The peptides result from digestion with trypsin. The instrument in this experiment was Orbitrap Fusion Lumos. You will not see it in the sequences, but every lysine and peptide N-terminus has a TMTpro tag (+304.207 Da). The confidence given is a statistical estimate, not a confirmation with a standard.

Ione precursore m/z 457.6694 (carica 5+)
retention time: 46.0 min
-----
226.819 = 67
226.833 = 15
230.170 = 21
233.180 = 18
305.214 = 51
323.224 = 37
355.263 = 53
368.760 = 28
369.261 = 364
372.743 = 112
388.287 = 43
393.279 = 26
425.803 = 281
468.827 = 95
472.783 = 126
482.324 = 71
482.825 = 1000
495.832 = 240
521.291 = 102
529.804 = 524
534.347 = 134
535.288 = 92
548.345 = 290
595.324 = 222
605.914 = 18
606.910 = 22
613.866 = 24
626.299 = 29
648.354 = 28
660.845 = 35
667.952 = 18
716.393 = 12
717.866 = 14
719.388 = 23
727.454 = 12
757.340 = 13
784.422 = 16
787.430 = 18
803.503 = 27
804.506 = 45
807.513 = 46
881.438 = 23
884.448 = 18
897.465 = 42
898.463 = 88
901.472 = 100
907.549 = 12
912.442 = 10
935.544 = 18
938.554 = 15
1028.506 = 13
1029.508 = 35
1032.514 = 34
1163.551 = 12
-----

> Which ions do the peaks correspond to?
305.214 is cleaved tag | 369.261 is b1 2+ | 372.743 is y3 2+ | 425.803 is b2 2+ | 472.783 is y5 2+ | 482.825 is b3 2+ | 521.291 is y6-NH3 2+ | 529.804 is y6 2+ | 548.345 is b4 2+ | 595.324 is y7 2+ | 613.866 is b5 2+ | 660.845 is y8 2+ | 717.866 is y9 2+ | 727.454 is y3-NH3

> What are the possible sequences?
* KLNMMNAEHRK [99%]

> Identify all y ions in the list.
y3, y5, y6, y7, y8 and y9.

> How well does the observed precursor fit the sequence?
The deviation from the calculated m/z of 457.6698 is -0.8 ppm.

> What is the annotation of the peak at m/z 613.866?
Ion: b5 2+. m/z: 613.866. Corresponds to the first 5 residues (KLNMM), charge 2+.